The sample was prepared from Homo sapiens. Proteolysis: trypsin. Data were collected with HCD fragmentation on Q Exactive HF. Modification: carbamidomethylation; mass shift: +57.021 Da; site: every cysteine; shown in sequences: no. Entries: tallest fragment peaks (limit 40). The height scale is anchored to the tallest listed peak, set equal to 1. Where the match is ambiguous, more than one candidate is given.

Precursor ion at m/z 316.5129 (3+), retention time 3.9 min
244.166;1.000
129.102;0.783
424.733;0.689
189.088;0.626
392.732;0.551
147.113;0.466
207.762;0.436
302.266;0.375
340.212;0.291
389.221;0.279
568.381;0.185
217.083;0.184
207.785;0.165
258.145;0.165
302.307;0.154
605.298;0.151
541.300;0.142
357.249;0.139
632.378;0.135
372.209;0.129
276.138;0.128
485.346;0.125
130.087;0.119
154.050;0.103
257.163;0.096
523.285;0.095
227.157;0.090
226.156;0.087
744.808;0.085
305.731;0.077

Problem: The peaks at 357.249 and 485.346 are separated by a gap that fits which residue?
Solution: A difference of 128.097 is observed; it matches lysine (K), residue mass 128.095.

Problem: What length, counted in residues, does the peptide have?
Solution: Length: 8 residues.

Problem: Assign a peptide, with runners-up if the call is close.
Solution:
- VSEM[Oxidation]KLPK (prob. 99%)

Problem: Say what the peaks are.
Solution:
  129.102 y1-H2O+
  130.087 y1-NH3+
  147.113 y1+
  226.156 y2-H2O+
  244.166 y2+
  357.249 y3+
  372.209 y6-H2O++
  389.221 int. M[Oxidation]KL
  392.732 y7-CH4SO++
  424.733 y7++
  485.346 y4+
  568.381 y5-CH4SO+
  632.378 y5+

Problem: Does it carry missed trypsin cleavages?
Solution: Number missed: 1, directly after K5.